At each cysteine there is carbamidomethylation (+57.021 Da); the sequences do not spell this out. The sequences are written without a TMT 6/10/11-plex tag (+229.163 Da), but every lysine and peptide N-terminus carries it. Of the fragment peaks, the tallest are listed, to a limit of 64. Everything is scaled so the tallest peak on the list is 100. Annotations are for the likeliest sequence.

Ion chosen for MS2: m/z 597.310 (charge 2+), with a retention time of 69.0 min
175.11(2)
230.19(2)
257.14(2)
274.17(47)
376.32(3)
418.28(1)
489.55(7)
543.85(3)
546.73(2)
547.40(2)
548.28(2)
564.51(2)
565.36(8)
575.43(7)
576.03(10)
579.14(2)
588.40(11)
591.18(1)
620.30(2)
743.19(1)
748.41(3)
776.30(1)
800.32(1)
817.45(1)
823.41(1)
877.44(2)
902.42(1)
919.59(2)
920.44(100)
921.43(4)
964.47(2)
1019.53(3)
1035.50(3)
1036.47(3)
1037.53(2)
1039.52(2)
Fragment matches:
y1 +R	175.11
y2 +V	274.17
b2 +ST	418.28
b4 +AM	620.30
b5 +Q	748.41
b7 +GD	920.44
b8 +V	1019.53
y2-NH3	257.14
b7-H2O	902.42
precursor-H2O²⁺	588.40
b7 M+1	921.43
Possible identities:
  STAMQGDVR (near certain)
Molecular formula: C45[13C]4H85N14[15N]O17S; Share of listed intensity explained: 71%; Bonds covered: 5 of 8; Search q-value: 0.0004; Source protein: Glycerate kinase (Glyctk, Q0VGK3); Protein positions: 334-342; Taxon: Rattus norvegicus; Neutral mass: 1192.605 Da; Cleavage: one end was not made by the enzyme; Residues the ladder does not order: S1-T2, A3-M4, G6-D7

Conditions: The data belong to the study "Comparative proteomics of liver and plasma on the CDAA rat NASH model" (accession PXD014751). Material from Rattus norvegicus was analysed. Conditions of this sample: strain: Han Wistar (RjHan:WI); time: 12 weeks on diet; diet: CDAA and CSAA animals mixed in one TMT plex. Digestion of the proteins employed trypsin. Instrument used: Orbitrap Fusion Lumos. Fragmentation used: CID. Fragment tolerance: 0.5 m/z.